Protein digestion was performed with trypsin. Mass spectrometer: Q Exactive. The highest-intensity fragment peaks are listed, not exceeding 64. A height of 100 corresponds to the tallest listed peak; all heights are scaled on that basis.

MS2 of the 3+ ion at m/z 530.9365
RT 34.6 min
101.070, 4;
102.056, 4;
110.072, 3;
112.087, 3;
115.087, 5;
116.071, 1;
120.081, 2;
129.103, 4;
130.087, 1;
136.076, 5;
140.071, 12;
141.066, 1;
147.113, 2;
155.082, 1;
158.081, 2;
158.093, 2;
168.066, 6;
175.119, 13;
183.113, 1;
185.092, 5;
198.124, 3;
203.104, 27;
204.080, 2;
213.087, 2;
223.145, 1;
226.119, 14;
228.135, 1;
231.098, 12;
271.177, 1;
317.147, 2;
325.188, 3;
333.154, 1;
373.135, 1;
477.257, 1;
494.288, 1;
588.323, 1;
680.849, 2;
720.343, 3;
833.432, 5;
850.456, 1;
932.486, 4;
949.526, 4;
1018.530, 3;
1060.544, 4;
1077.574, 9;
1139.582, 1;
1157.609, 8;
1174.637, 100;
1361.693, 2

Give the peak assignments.
* 175.119 = y1
* 494.288 = y3
* 850.456 = y6
* 949.526 = y7
* 1077.574 = y8
* 1174.637 = y9
* 680.849 = y11++
* 231.098 = b2
* 158.093 = y1-NH3
* 477.257 = y3-NH3
* 720.343 = y5-NH3
* 833.432 = y6-NH3
* 1060.544 = y8-NH3
* 1157.609 = y9-NH3
* 213.087 = b2-H2O
* 203.104 = a2
* 198.124 = PQ-CO internal
* 226.119 = PQ internal
* 228.135 = QV internal
* 325.188 = PQV internal
* 102.056 = imm E
* 112.087 = imm R-NH3
* 136.076 = imm Y

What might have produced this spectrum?
TEADPQVLNEYRR
Confidence: secure, 99%

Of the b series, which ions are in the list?
b2.